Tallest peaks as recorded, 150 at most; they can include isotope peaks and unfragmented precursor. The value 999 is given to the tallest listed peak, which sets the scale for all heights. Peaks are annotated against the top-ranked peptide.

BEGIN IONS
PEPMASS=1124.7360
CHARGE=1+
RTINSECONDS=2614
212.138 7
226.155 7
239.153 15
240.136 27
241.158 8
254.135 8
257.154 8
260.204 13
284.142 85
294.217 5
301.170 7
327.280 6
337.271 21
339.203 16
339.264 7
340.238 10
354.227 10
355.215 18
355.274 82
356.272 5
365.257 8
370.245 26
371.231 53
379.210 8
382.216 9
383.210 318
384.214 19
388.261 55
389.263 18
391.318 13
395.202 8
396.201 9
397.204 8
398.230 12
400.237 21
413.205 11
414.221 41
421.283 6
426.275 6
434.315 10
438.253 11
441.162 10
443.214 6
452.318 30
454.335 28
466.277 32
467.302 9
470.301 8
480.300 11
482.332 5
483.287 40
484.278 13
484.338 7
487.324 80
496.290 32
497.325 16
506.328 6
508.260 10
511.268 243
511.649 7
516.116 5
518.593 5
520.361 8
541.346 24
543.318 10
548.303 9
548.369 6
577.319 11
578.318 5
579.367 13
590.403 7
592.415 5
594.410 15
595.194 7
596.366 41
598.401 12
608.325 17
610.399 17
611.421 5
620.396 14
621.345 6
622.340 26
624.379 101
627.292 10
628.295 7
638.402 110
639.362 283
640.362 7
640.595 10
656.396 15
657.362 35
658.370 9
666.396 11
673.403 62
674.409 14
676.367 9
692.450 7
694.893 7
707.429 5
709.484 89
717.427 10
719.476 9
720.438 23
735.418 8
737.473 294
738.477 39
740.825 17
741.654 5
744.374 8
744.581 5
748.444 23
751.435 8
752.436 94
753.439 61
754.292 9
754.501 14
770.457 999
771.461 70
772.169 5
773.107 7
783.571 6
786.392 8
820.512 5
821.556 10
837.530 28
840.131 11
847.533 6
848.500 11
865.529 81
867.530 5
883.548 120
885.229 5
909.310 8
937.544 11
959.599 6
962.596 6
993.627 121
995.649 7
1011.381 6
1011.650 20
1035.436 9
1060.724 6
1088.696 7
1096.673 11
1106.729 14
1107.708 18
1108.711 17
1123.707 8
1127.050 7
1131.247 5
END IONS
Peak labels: 388.26 -> y3; 487.32 -> y4; 673.40 -> y5; 770.46 -> y6; 883.55 -> y7; 355.27 -> b3; 452.32 -> b4; 638.40 -> b5; 737.47 -> b6; 865.53 -> b7; 993.63 -> b8; 370.25 -> y3-H2O; 470.30 -> y4-NH3; 434.32 -> b4-H2O; 620.40 -> b5-H2O; 720.44 -> b6-NH3; 847.53 -> b7-H2O; 848.50 -> b7-NH3; 327.28 -> a3; 709.48 -> a6; 837.53 -> a7; 1106.73 -> prec-H2O; 1107.71 -> prec-NH3; 284.14 -> int PW; 383.21 -> int PWV; 414.22 -> int WVQ; 496.29 -> int IPWV; 511.27 -> int PWVQ; 639.36 -> int PWVQK; 356.27 -> b3 13C; 384.21 -> int PWV 13C; 389.26 -> y3 13C; 640.36 -> int PWVQK 13C; 674.41 -> y5 13C; 738.48 -> b6 13C; 771.46 -> y6 13C; 1108.71 -> prec-NH3 13C
Match: KLIPWVQKI
Est. probability: 0.99
Lower-ranked matches: none close
Formula: C56H93N13O11; Calculated monoisotopic mass: 1123.7118 Da; Share of listed intensity explained: 70%; Backbone bonds with an ion: 7 of 8; Precursor neutral mass: 1123.729 Da; Stretches of unproven order: K1-L2

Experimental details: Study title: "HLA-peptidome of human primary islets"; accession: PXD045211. The biological material was derived from Homo sapiens. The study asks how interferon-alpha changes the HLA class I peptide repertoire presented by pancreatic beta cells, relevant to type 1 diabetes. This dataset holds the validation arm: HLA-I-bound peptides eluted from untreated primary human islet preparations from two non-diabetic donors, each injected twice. Islets lysed by bead beating in IGEPAL buffer; HLA-I complexes immunoprecipitated with W6/32 beads, peptides acid-eluted, 5 kDa filtered, C18 cleaned; nanoElute Aurora C18 60 min gradient on timsTOF SCP, DDA-PASEF. Conditions of this sample: material: pancreatic islets; clinical group: non-diabetic donor; treatment: none (untreated); extract: HLA class I-bound peptides (W6/32 immunoprecipitation). The experiment did not involve protease digestion of the sample. MS instrument: timsTOF SCP.